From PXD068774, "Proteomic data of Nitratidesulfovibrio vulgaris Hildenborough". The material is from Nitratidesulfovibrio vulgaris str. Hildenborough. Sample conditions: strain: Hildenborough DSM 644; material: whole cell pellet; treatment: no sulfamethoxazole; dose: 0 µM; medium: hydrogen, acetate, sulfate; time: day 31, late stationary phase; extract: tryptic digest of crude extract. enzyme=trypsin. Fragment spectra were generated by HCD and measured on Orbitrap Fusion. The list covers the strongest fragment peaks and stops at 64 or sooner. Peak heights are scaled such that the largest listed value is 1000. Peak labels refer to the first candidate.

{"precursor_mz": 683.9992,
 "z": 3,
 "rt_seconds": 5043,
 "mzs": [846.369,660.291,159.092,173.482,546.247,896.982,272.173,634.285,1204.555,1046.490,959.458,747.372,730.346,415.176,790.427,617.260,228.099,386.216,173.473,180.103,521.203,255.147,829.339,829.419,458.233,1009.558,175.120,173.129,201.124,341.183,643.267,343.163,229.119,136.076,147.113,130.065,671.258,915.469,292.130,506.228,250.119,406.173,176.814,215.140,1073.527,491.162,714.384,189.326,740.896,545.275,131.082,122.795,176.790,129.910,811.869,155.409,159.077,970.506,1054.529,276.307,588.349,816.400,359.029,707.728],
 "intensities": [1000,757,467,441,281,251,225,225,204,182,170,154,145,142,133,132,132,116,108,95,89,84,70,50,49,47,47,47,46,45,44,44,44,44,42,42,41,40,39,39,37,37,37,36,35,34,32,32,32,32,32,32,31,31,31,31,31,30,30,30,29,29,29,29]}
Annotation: 175.120 = y1 +R, 272.173 = y2 +P, 386.216 = y3 +N, 546.247 = y4 +C(cam), 660.291 = y5 +N, 846.369 = y6 +W, 959.458 = y7 +L, 1046.490 = y8 +S, 1204.555 = y10 +SA, 229.119 = b2 +ID, 343.163 = b3 +N, 506.228 = b4 +Y, 634.285 = b5 +Q, 747.372 = b6 +I, 255.147 = y2-NH3, 643.267 = y5-NH3, 829.339 = y6-NH3, 415.176 = y6-NH3++, 617.260 = b5-NH3, 730.346 = b6-NH3, 829.419 = b7-NH3, 915.469 = b8-H2O, 1073.527 = b10-H2O, 201.124 = a2, 131.082 = internal SA-CO, 159.077 = internal SA, 292.130 = internal YQ, 406.173 = internal NYQ, 521.203 = internal DNYQ, 136.076 = Y immonium, 159.092 = W immonium
Match: IDNYQIVSASLWNC(cam)NPR
How sure: near certain
Mods: carbamidomethylation on C14 | Theoretical neutral mass: 2048.9738 Da | Precursor error: +1.0 ppm | Matched intensity: 70% | Bonds covered: 14 of 16 | Taxon: Nitratidesulfovibrio vulgaris | Order not fixed by the main ion series: I1-D2, S8-A9